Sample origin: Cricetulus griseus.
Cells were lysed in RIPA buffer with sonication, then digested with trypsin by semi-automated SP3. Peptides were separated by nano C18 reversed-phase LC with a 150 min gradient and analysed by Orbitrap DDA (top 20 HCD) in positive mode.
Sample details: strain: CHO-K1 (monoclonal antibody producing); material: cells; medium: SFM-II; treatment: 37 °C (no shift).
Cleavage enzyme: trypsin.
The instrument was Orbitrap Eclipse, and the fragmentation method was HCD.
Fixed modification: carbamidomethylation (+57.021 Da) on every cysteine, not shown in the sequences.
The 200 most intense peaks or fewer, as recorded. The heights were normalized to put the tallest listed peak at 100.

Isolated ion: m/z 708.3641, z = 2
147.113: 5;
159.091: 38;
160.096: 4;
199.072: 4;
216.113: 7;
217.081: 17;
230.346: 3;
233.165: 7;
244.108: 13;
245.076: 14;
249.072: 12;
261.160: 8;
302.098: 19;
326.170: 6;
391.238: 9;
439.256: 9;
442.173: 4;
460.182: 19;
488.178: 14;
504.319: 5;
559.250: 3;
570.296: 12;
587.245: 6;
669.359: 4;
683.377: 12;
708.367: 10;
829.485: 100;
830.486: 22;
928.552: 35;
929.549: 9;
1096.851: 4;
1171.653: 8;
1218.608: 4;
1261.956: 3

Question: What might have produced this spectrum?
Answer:
#1 DEGWVPLDIMIK - 99%

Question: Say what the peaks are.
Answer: 147.113 = y(1), 159.091 = Imm-W, 160.096 = Imm-W M+1, 216.113 = int(GW-CO), 217.081 = a(2), 244.108 = int(GW), 245.076 = b(2), 302.098 = b(3), 326.170 = int(PLD), 391.238 = y(3), 439.256 = int(PLDI), 460.182 = a(4), 488.178 = b(4), 504.319 = y(4), 559.250 = a(5), 570.296 = int(PLDIM), 587.245 = b(5), 683.377 = int(PLDIMI), 708.367 = precursor++, 829.485 = y(7), 830.486 = y(7) M+1, 928.552 = y(8), 929.549 = y(8) M+1, 1171.653 = y(10)

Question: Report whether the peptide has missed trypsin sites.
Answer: Count: 0.

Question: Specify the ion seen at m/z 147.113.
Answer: At m/z 147.113: y(1), corresponding to the last residue (K), charge 1+.

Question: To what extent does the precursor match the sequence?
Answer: A theoretical m/z of 708.3656 puts the error at -2.1 ppm.